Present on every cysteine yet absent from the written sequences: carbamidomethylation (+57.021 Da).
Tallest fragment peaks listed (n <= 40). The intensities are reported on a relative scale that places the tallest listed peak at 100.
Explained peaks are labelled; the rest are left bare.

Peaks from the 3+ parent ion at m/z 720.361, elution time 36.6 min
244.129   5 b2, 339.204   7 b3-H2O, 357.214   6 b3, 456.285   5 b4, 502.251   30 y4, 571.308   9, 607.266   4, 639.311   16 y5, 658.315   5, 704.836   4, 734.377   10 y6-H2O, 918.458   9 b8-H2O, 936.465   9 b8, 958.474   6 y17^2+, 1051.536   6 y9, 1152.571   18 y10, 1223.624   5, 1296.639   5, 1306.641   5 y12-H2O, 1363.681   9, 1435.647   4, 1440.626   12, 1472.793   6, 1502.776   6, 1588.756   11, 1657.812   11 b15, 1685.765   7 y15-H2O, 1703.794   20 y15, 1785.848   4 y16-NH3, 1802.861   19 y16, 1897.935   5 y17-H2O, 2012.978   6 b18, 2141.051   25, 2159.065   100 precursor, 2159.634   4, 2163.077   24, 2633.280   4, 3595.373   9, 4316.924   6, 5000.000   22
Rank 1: DKLVEYSTATNGQIHPEEK - 0.99
PTMs: none | Monoisotopic mass: 2158.0542 Da | Measured neutral mass: 2158.061 Da

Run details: The analysed material came from Adineta vaga. Digestion was done with trypsin. Instrument of acquisition: timsTOF Pro.